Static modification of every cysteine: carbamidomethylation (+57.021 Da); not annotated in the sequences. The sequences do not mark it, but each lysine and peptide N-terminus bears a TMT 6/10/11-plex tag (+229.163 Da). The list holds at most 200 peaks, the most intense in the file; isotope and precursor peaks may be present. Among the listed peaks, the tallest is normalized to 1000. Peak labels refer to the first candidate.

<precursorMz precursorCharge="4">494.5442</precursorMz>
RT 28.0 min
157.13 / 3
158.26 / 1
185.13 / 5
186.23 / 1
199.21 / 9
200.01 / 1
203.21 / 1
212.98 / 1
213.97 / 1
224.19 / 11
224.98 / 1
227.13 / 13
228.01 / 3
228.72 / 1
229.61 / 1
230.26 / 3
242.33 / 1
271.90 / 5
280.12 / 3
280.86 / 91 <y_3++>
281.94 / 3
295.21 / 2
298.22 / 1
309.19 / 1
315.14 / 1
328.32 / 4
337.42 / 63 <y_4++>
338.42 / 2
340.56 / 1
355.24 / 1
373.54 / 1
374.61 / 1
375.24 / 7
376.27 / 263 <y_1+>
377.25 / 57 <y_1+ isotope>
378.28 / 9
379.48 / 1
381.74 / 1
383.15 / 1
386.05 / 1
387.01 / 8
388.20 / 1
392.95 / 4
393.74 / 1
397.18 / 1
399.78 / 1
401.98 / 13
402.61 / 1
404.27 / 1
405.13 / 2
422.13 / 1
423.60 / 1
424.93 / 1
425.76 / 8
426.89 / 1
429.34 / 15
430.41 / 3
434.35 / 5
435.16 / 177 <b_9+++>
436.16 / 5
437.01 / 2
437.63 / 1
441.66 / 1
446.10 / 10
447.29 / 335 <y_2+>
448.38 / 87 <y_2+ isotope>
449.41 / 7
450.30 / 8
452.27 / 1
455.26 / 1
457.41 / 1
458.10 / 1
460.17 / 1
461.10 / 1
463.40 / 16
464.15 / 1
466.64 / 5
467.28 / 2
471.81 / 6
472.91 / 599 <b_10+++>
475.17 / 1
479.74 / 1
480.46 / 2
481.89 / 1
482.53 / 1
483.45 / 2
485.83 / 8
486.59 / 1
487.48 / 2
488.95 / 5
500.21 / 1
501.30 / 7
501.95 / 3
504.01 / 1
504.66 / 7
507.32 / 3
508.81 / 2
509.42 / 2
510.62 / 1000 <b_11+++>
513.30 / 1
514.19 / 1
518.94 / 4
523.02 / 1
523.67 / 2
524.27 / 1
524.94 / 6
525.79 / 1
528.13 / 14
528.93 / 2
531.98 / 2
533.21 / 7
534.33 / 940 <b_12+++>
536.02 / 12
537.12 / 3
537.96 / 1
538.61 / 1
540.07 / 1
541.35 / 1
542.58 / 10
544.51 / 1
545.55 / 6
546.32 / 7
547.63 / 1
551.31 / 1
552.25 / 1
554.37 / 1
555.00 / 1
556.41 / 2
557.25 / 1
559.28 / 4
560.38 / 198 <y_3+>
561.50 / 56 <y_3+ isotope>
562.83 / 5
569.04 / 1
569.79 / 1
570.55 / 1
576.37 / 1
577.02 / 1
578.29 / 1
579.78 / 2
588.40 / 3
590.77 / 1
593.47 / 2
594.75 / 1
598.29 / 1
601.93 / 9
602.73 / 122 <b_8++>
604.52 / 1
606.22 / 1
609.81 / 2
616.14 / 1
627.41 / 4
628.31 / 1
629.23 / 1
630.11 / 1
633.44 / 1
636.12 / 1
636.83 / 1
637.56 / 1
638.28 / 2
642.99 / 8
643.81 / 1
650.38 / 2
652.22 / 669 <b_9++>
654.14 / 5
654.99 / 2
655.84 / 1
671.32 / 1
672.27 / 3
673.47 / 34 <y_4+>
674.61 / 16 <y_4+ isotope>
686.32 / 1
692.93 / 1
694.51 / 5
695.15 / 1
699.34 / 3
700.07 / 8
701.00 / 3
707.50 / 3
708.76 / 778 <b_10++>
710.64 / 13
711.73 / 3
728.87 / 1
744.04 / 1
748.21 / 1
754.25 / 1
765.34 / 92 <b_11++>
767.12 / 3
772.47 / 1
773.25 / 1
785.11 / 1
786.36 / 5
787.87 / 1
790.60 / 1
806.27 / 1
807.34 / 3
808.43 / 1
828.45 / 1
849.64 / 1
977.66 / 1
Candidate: DHSHTPWIVIIAK, 0.99
Formula: C87[13C]8H149N21[15N]2O22 | Calculated monoisotopic mass: 1974.1457 Da | Mass error: +1.0 ppm | Bonds covered: 5 of 12 | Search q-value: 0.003 | Observed mass: 1974.148 Da | Order not shown by the fragments: D1-I8

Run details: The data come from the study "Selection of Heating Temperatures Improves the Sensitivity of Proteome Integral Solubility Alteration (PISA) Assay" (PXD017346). The sample was obtained from Homo sapiens. Protein digestion was performed with trypsin. The instrument in this experiment was Orbitrap Fusion; ions were fragmented by CID. Fragment masses are of low resolution, good to about 0.5 m/z.